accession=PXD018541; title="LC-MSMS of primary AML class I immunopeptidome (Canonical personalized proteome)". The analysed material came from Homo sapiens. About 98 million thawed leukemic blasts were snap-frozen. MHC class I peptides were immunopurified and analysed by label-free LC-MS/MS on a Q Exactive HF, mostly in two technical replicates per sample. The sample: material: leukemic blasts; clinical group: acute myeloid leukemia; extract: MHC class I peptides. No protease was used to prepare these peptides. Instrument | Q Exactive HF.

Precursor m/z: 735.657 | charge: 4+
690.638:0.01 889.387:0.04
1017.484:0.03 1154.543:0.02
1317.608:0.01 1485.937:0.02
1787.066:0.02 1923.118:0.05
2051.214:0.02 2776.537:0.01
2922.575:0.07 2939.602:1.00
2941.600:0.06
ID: KARRKLIYEKAKHYHKEYRQMY
Conf.: weak, 60%
Measured neutral mass: 2938.599 Da
Peak annotations:
m/z 889.387: y6
m/z 1017.484: y7
m/z 1154.543: y8
m/z 1317.608: y9
m/z 1485.937: b12
m/z 1923.118: b15
m/z 2051.214: b16
m/z 2939.602: parent